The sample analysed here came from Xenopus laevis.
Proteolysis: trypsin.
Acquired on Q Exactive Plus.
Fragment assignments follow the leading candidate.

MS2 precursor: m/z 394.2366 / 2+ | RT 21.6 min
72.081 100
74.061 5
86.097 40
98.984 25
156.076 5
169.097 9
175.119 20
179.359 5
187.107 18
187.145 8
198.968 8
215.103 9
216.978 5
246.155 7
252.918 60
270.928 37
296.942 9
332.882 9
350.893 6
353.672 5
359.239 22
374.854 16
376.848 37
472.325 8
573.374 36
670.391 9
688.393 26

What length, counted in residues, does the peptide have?
Length: 7 residues.

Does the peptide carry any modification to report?
The answer is no.

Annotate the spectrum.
{"175.119": "y1 +R", "246.155": "y2 +A", "359.239": "y3 +I", "472.325": "y4 +L", "573.374": "y5 +T", "688.393": "y6 +D", "215.103": "b2 +VD", "670.391": "y6-H2O", "187.107": "a2", "72.081": "imm. V", "74.061": "imm. T", "86.097": "imm. L/I"}

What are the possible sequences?
VDTLIAR, 0.99